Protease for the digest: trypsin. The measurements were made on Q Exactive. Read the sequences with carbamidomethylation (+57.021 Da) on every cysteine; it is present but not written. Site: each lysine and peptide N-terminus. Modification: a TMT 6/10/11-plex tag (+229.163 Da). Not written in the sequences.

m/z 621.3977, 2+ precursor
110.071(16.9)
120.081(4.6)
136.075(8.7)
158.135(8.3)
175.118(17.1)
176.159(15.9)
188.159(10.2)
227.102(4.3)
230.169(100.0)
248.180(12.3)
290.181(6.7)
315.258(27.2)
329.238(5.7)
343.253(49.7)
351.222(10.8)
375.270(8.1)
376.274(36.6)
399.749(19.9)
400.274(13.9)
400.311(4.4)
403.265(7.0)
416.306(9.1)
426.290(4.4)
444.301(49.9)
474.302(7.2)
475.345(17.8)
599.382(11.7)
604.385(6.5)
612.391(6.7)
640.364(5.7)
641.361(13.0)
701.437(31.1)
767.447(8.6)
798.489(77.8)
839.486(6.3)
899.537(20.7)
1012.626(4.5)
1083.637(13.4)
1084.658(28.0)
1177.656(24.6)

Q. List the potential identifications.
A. LTPPEVK
Estimated confidence: almost certain, 98%
Runners-up: none in contention

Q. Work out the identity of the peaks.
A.
376.274 → y1
475.345 → y2
604.385 → y3
701.437 → y4
351.222 → y4^2+
798.489 → y5
399.749 → y5^2+
899.537 → y6
343.253 → b1
444.301 → b2
767.447 → b5
426.290 → b2-H2O
315.258 → a1
416.306 → a2
612.391 → precursor-H2O^2+
227.102 → internal PE
230.169 → tag ion

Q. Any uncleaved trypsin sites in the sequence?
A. Missed sites: 0.

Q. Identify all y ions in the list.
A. y1, y2, y3, y4, y5 and y6.